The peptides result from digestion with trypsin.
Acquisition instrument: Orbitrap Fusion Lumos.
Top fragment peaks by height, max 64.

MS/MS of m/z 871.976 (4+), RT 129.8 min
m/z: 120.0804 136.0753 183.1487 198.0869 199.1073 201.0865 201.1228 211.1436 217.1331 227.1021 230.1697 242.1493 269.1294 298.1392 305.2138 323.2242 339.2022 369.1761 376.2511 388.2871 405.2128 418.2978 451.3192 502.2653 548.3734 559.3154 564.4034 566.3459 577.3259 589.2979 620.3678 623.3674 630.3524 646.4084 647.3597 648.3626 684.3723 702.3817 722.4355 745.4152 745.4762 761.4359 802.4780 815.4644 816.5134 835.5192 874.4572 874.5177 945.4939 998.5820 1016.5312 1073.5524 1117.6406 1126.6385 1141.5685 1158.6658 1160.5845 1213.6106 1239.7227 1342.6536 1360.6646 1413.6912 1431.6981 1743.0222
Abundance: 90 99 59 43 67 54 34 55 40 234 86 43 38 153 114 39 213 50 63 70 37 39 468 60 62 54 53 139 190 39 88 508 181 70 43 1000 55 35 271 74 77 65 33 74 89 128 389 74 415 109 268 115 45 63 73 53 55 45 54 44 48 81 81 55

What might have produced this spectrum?
[TMTpro]-AGGSAPEAAGSAEAPLQYSLLLQYLVGDK[TMTpro] - 99%

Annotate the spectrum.
451.3192  y1
566.3459  y2
623.3674  y3
722.4355  y4
835.5192  y5
998.5820  y6
1126.6385  y7
1239.7227  y8
620.3678  y8++
376.2511  b1
577.3259  b4
648.3626  b5
745.4152  b6
874.4572  b7
945.4939  b8
1016.5312  b9
1073.5524  b10
1160.5845  b11
1360.6646  b13
1431.6981  b14
559.3154  b4-H2O
630.3524  b5-H2O
1213.6106  b12-H2O
1342.6536  b13-H2O
1413.6912  b14-H2O
183.1487  int. PL-CO
199.1073  int. PE-CO
201.0865  int. EA
201.1228  int. SL
211.1436  int. PL
227.1021  int. PE
242.1493  int. LQ
298.1392  int. APE
339.2022  int. PLQ
369.1761  int. APEA
405.2128  int. LQY
502.2653  int. PLQY
589.2979  int. PLQYS
702.3817  int. PLQYSL
136.0753  immonium Y
305.2138  cleaved tag

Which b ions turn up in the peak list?
b1, b4, b5, b6, b7, b8, b9, b10, b11, b13 and b14.